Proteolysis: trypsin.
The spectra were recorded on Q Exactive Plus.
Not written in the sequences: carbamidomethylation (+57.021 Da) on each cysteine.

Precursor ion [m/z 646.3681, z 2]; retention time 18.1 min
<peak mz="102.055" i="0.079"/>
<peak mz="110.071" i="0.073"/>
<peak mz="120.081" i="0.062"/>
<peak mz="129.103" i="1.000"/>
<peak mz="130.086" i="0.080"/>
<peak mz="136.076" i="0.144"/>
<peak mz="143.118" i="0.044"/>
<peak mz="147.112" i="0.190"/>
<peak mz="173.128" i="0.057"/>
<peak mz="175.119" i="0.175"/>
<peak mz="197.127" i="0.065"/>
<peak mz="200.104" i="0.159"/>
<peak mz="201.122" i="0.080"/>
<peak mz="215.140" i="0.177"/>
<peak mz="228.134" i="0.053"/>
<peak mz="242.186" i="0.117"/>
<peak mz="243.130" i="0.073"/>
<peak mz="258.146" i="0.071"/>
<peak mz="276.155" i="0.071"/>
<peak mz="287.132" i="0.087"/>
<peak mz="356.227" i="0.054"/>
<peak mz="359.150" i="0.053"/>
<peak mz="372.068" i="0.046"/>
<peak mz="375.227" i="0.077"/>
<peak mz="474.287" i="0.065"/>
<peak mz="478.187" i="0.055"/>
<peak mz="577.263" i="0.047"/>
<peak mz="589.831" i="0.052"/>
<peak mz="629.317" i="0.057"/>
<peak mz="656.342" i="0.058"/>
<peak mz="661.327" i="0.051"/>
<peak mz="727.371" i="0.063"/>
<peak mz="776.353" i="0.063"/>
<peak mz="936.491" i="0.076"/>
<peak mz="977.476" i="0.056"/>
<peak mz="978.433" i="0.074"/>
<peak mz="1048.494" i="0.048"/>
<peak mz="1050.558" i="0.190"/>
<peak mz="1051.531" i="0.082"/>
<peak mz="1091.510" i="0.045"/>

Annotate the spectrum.
y1-H2O = 129.103; y9 = 1050.558; y1 = 147.112; immonium Y = 136.076; b2 = 242.186; y1-NH3 = 130.086; immonium E = 102.055; y3 = 375.227; y8 = 936.491; y2-H2O = 258.146; y2 = 276.155; y4 = 474.287; b3 = 356.227; y10^2+ = 589.831

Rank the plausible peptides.
- IKNYEAVVVEK (firm, 99%)

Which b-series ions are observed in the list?
b2 and b3.

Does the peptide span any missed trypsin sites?
1, after K2.

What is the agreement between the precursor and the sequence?
Expected m/z 646.3665; deviation +2.5 ppm.